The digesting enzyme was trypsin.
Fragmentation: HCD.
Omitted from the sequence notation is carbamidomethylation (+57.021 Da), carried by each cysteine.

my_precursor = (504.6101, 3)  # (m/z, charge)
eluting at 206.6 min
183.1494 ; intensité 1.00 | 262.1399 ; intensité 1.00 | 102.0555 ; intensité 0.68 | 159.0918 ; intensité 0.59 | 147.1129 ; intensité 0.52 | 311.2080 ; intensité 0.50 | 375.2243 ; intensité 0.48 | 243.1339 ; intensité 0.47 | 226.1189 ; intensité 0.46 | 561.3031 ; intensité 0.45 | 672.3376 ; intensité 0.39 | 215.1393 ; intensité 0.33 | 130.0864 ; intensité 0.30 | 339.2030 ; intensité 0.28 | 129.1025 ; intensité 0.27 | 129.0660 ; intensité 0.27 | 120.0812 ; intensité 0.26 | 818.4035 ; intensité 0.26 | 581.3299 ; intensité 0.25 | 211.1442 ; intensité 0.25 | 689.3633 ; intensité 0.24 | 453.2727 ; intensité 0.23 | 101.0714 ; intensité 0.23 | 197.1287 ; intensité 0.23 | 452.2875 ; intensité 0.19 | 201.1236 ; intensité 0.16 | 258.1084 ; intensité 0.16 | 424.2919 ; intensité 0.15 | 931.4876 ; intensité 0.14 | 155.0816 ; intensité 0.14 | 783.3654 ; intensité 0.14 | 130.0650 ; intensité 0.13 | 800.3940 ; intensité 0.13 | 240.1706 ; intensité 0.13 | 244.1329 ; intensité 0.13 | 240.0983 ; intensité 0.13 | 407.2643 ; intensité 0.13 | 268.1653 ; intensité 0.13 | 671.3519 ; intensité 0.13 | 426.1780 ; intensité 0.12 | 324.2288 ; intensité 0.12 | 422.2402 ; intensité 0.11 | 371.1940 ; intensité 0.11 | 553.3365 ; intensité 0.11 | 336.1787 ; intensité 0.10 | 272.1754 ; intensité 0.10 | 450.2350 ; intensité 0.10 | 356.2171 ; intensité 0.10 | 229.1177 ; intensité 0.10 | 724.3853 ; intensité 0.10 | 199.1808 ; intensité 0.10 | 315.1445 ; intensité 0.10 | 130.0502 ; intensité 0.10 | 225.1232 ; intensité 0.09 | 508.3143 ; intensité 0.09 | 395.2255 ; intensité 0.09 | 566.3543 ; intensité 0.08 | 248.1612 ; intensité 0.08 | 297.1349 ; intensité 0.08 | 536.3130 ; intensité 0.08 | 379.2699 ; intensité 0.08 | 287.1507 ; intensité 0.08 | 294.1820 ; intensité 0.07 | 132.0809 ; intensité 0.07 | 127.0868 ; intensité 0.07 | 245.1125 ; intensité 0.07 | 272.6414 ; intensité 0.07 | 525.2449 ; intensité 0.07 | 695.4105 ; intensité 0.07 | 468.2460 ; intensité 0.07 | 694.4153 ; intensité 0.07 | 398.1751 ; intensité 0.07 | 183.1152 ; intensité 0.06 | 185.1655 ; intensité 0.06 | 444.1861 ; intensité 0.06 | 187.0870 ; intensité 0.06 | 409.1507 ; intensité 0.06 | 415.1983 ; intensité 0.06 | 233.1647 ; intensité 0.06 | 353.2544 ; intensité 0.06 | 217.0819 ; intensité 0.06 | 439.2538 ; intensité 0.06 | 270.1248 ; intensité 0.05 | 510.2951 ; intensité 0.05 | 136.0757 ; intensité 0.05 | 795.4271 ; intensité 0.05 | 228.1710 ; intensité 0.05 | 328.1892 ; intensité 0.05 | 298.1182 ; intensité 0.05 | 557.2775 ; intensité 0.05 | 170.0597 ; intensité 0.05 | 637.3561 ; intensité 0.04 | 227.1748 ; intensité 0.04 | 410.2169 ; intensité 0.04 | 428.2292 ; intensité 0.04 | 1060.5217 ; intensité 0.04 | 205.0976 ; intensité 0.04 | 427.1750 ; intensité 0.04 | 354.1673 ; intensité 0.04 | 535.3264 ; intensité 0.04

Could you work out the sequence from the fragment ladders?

The uncharged mass of the precursor at m/z 504.6101 (3+) is 1510.808 Da.

The y ladder begins at 19.018 (water plus a proton) and is read from the C-terminus:
y1 147.1129: +128.0951 = K
y2 262.1399: +115.0270 = D
y3 375.2243: +113.0844 = L/I
y4 561.3031: +186.0788 = W
y5 689.3633: +128.0602 = Q
y6 818.4035: +129.0402 = E
y7 931.4876: +113.0841 = L/I
Delta (MH+ - last y): 580.33 = a gap that this step does not resolve

b ladder, starting at 1.007 for a proton, read from the N-terminus:
b 129.0660: +128.0587 = possibly Q, or A + G
b 226.1189: +97.0529 = P
b 339.2030: +113.0841 = L/I
b 452.2875: +113.0845 = L/I
b 581.3299: +129.0424 = E
b 694.4153: +113.0854 = L/I

Together the steps give [128.0587 Da]PLLELEQWLDK, with each open stretch written as its mass. Each L may be isoleucine.

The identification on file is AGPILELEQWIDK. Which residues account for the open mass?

128.0587 = AG (calculated 128.059)
The whole peptide comes to 1510.803 Da, against 1510.808 measured.

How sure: near certain
Peak identities: 101.0714 -> a2; 102.0555 -> imm(E); 127.0868 -> internal-GP-CO; 129.0660 -> b2; 129.1025 -> y1-H2O; 130.0864 -> y1-NH3; 147.1129 -> y1; 155.0816 -> internal-GP; 159.0918 -> imm(W); 183.1494 -> internal-PI-CO; 199.1808 -> internal-IL-CO; 211.1442 -> internal-PI; 215.1393 -> internal-LE-CO; 225.1232 -> internal-LE-H2O; 226.1189 -> b3; 227.1748 -> internal-IL; 240.0983 -> internal-EQ-H2O; 243.1339 -> internal-LE; 245.1125 -> y2-NH3; 258.1084 -> internal-EQ; 262.1399 -> y2; 268.1653 -> internal-GPI; 272.6414 -> y4-NH3 2+; 287.1507 -> internal-QW-CO; 311.2080 -> a4; 315.1445 -> internal-QW; 324.2288 -> internal-PIL; 336.1787 -> y5-H2O 2+; 339.2030 -> b4; 356.2171 -> internal-ILE; 371.1940 -> internal-LEQ; 375.2243 -> y3; 415.1983 -> internal-WID; 424.2919 -> a5; 426.1780 -> internal-EQW-H2O; 428.2292 -> internal-QWI; 444.1861 -> internal-EQW; 452.2875 -> b5; 453.2727 -> internal-PILE; 553.3365 -> a6; 561.3031 -> y4; 566.3543 -> internal-PILEL; 581.3299 -> b6; 671.3519 -> y5-H2O; 672.3376 -> y5-NH3; 689.3633 -> y5; 694.4153 -> b7; 800.3940 -> y6-H2O; 818.4035 -> y6; 931.4876 -> y7
Probably mixed in: EVVIFGAASELFTK [z=3] - 229.1177 -> b2; 248.1612 -> y2; 328.1892 -> b3; 508.3143 -> y4; 637.3561 -> y5; 724.3853 -> y6; 795.4271 -> y7